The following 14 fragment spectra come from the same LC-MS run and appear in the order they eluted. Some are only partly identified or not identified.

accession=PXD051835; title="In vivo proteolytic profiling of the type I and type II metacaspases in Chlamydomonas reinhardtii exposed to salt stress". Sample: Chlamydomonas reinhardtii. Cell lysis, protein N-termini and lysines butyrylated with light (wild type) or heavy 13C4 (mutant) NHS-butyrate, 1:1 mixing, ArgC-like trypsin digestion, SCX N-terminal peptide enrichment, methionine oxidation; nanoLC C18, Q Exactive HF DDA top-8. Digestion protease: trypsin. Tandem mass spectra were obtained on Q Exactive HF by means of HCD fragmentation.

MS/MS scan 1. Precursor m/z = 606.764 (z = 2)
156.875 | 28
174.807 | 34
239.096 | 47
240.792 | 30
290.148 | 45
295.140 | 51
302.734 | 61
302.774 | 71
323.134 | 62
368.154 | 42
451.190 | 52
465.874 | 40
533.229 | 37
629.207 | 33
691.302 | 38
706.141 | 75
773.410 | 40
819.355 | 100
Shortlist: {"[Gln->pyro-Glu]-QGPGAGASAGADDR": "90%"}
PTMs: cyclisation to pyroglutamate on the N-terminus | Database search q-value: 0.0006
What each peak is:
290.148	y2+
533.229	y5+
691.302	y7+
819.355	y9+
323.134	b4+
451.190	b6+
295.140	a4+

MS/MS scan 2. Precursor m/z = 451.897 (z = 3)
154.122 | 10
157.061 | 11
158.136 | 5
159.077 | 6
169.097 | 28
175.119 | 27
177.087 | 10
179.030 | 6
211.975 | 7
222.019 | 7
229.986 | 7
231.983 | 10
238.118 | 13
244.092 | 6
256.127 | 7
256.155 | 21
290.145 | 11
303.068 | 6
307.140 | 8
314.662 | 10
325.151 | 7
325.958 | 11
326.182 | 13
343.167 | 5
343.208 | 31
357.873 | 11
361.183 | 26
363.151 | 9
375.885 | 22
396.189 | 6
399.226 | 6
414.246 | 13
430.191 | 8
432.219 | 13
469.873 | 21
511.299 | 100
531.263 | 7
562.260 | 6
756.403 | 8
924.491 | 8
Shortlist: {"SSSPAPASSAPAPAR": "90%"}
PTMs: none | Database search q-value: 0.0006
What each peak is:
175.119	y1+
343.208	y3+
414.246	y4+
511.299	y5+
256.155	y5++
756.403	y8+
924.491	y10+
430.191	b5+
326.182	y3-NH3+
157.061	b2-H2O+
244.092	b3-H2O+
159.077	internal-AS
169.097	internal-PA

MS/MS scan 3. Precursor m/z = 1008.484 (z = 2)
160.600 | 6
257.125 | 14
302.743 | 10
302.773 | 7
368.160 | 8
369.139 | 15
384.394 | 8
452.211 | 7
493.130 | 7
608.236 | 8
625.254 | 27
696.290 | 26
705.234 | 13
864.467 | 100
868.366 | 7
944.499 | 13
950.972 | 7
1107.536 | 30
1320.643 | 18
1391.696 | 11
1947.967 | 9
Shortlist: {"[Gln->pyro-Glu]-QEQQQAGGVGGEPPPGAAAQR": "90%"}
PTMs: cyclisation to pyroglutamate on the N-terminus | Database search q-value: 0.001
What each peak is:
864.467	y9+
1391.696	y16+
369.139	b3+
625.254	b5+
696.290	b6+
257.125	internal-QQ

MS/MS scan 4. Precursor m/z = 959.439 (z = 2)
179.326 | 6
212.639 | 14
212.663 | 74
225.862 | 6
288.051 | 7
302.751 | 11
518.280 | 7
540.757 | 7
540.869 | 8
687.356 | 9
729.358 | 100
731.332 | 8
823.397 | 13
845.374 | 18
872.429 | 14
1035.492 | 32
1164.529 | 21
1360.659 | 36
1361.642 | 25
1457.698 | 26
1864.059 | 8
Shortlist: {"GSNDSPPVEYGGAAAGGGAAGR": "90%"}
PTMs: none | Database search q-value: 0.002
What each peak is:
687.356	y9+
872.429	y12+
1035.492	y13+
1164.529	y14+
1360.659	y16+
1457.698	y17+
729.358	y17++

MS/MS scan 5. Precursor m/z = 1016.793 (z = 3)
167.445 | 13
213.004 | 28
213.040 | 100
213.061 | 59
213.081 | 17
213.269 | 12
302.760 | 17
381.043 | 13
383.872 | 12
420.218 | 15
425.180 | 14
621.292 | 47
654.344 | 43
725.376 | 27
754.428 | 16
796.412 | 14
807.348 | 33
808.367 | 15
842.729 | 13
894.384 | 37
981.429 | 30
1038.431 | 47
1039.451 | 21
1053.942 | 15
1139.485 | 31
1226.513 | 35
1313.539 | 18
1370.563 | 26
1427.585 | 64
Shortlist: {"SLDPAGLAAQQQGQQQGGSSTGSSGEGGSSSAR": "90%"}
PTMs: none | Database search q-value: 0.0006
What each peak is:
420.218	y4+
621.292	y7+
807.348	y9+
894.384	y10+
981.429	y11+
1038.431	y12+
1139.485	y13+
1226.513	y14+
1313.539	y15+
1370.563	y16+
1427.585	y17+
654.344	b7+
725.376	b8+
796.412	b9+
1053.942	y23-H2O++

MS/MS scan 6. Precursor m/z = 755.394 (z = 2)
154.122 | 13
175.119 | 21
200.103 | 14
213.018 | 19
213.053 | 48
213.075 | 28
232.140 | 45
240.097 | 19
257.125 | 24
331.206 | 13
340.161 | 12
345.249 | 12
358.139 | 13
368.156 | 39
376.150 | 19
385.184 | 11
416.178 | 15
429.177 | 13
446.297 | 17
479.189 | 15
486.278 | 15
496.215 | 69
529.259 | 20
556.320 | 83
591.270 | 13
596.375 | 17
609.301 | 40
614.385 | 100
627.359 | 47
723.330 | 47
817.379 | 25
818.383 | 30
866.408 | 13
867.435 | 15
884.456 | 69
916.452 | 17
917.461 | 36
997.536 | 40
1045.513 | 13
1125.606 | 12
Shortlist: {"QGAQQLQEAPQVGR": "99%"}
PTMs: none | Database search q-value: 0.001
What each peak is:
175.119	y1+
232.140	y2+
331.206	y3+
556.320	y5+
627.359	y6+
884.456	y8+
997.536	y9+
1125.606	y10+
257.125	b3+
385.184	b4+
867.435	y8-NH3+
240.097	b3-NH3+
368.156	b4-NH3+
496.215	b5-NH3+
609.301	b6-NH3+
866.408	b8-NH3+
200.103	internal-AQ

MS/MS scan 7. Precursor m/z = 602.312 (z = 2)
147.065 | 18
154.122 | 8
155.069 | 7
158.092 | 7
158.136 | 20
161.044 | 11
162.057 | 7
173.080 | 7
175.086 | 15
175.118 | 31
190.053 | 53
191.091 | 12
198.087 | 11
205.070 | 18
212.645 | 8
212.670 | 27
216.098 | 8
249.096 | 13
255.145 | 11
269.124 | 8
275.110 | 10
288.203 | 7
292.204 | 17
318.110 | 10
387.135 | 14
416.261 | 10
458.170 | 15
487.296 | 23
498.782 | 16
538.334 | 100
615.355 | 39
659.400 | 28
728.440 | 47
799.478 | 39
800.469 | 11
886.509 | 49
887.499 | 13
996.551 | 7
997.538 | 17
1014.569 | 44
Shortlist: {"[Acetyl]-M[Oxidation]QSALQAQLR": "99%"}
PTMs: acetylation on the N-terminus and oxidation on M1 | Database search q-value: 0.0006
What each peak is:
175.118	y1+
288.203	y2+
416.261	y3+
487.296	y4+
615.355	y5+
728.440	y6+
799.478	y7+
886.509	y8+
1014.569	y9+
190.053	b1+
318.110	b2+
158.092	y1-NH3+
996.551	y9-H2O+
997.538	y9-NH3+
498.782	y9-H2O++
387.135	b3-H2O+
458.170	b4-H2O+
162.057	a1+
198.087	internal-QS-H2O
216.098	internal-QS

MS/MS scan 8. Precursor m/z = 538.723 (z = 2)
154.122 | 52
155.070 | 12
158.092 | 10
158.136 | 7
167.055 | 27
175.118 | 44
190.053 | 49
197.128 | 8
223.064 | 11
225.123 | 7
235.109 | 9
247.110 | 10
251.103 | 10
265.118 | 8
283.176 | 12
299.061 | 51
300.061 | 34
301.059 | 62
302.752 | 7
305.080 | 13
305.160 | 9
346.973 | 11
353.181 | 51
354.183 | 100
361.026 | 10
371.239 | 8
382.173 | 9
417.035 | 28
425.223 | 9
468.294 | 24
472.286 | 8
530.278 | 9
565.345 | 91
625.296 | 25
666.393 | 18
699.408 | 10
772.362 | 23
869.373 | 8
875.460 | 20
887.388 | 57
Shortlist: {"[Acetyl]-M[Oxidation]DFSESFR": "99%"}
PTMs: acetylation on the N-terminus and oxidation on M1 | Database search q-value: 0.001
What each peak is:
175.118	y1+
625.296	y5+
772.362	y6+
887.388	y7+
190.053	b1+
305.080	b2+
158.092	y1-NH3+
305.160	y2-NH3+
869.373	y7-H2O+

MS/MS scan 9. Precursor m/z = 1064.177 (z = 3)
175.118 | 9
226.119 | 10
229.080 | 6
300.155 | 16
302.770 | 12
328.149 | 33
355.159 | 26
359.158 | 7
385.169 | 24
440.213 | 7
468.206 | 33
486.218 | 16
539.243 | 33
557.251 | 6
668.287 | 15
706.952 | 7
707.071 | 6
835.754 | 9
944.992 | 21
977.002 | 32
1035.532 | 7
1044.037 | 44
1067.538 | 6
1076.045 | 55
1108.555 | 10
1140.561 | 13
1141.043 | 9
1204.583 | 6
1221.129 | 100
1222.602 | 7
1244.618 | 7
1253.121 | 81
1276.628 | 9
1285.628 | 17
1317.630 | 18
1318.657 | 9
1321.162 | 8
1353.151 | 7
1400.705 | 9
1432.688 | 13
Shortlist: {"[Acetyl]-ADVGTAEPQEPTPGPVENRPTAM[Oxidation]PSSEVLR": "90%"}
PTMs: acetylation on the N-terminus and oxidation on M23 | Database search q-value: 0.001
What each peak is:
175.118	y1+
977.002	y18++
1076.045	y20++
1140.561	y21++
1204.583	y22++
1253.121	y23++
1317.630	y24++
1353.151	y25++
229.080	b2+
328.149	b3+
385.169	b4+
486.218	b5+
557.251	b6+
944.992	y18-CH4SO++
1044.037	y20-CH4SO++
1067.538	y20-NH3++
1108.555	y21-CH4SO++
1244.618	y23-NH3++
1321.162	y25-CH4SO++
468.206	b5-H2O+
539.243	b6-H2O+
668.287	b7-H2O+
300.155	a3+
226.119	internal-PQ
355.159	internal-EPQ
440.213	internal-PVEN

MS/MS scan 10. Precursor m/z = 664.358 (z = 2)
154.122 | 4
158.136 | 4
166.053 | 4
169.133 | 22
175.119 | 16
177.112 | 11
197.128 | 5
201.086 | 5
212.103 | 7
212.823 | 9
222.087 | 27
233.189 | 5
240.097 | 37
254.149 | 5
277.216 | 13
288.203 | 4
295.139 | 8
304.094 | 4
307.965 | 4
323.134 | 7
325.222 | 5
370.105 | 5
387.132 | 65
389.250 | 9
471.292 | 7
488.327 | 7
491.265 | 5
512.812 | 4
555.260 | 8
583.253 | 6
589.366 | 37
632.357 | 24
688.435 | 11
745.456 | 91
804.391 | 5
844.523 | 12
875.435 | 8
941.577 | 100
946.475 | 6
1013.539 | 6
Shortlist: {"[Gln->pyro-Glu]-QQM[Oxidation]PVGVTVTLR": "99%"}
PTMs: cyclisation to pyroglutamate on the N-terminus and oxidation on M3 | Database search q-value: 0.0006
What each peak is:
175.119	y1+
288.203	y2+
389.250	y3+
589.366	y5+
688.435	y6+
745.456	y7+
844.523	y8+
941.577	y9+
471.292	y9++
240.097	b2+
387.132	b3+
583.253	b5+
222.087	b2-H2O+
323.134	b3-CH4SO+
370.105	b3-NH3+
212.103	a2+
555.260	a5+
632.357	precursor-CH4SO++
169.133	internal-PV-CO
197.128	internal-PV
254.149	internal-PVG

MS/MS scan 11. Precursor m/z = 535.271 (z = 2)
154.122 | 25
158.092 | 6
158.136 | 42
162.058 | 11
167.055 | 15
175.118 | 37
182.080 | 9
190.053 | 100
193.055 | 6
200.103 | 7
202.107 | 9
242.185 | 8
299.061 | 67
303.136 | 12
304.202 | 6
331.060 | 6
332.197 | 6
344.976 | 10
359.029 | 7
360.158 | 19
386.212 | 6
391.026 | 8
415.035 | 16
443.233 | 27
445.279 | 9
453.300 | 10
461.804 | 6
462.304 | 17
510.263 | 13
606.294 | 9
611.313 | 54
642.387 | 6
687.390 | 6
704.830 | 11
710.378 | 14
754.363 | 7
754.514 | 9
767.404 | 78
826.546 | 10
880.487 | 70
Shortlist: {"[Acetyl]-M[Oxidation]LGVTFTSR": "99%"}
PTMs: acetylation on the N-terminus and oxidation on M1 | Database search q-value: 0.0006
What each peak is:
175.118	y1+
510.263	y4+
611.313	y5+
710.378	y6+
767.404	y7+
880.487	y8+
190.053	b1+
303.136	b2+
360.158	b3+
158.092	y1-NH3+
162.058	a1+

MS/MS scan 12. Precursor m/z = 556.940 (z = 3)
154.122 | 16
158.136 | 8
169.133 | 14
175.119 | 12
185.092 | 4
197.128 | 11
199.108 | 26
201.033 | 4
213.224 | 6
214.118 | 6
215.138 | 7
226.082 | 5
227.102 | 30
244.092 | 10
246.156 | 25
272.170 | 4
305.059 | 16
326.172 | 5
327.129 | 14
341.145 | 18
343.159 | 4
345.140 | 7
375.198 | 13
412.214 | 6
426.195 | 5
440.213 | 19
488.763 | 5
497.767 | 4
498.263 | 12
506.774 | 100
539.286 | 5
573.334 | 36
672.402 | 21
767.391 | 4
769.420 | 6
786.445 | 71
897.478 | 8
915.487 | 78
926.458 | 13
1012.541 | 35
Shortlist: {"[Acetyl]-AAEPSPDTEAVLEAAR": "45%", "DAKAAEADARASHEAR": "10%"}
The fragments do not clearly separate these candidates.
What each peak is (best match):
175.119	y1+
246.156	y2+
185.092	b2+

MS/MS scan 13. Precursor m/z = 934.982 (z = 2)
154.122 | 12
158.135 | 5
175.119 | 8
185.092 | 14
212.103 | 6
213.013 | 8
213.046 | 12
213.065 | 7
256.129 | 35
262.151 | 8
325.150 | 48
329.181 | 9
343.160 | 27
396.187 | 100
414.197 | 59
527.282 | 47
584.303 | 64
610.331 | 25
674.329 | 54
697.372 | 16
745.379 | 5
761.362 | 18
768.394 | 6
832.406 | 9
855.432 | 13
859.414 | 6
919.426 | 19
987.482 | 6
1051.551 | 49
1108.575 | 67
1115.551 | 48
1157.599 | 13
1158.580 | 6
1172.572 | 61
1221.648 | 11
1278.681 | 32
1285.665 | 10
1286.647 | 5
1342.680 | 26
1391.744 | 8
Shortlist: {"[Acetyl]-AAASALGLGPVSASPPAM[Oxidation]SR": "99%"}
PTMs: acetylation on the N-terminus and oxidation on M18 | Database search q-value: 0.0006
What each peak is:
175.119	y1+
262.151	y2+
674.329	y6+
761.362	y7+
919.426	y9+
1115.551	y11+
1172.572	y12+
1285.665	y13+
1342.680	y14+
185.092	b2+
256.129	b3+
343.160	b4+
414.197	b5+
527.282	b6+
584.303	b7+
610.331	y6-CH4SO+
768.394	y8-CH4SO+
855.432	y9-CH4SO+
1051.551	y11-CH4SO+
1108.575	y12-CH4SO+
1278.681	y14-CH4SO+
325.150	b4-H2O+
396.187	b5-H2O+
329.181	internal-SALG

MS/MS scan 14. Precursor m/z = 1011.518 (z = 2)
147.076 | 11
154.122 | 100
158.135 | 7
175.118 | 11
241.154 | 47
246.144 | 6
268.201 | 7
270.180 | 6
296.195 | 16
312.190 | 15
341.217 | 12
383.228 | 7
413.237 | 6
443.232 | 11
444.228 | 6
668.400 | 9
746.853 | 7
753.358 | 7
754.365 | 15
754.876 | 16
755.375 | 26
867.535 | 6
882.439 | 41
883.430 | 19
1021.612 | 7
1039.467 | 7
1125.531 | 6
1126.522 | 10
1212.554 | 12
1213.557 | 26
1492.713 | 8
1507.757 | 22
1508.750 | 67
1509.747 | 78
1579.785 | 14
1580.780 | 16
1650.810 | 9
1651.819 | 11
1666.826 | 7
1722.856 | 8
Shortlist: {"TAAKAAAPKSSGVEFYGPNR": "90%"}
PTMs: none | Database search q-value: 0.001
What each peak is:
175.118	y1+
443.232	y4+
753.358	y6+
1125.531	y10+
1212.554	y11+
1508.750	y14+
754.876	y14++
1650.810	y16+
1579.785	b16+
755.375	y14++ isotope
1509.747	y14+ isotope
1580.780	b16+ isotope
1651.819	y16+ isotope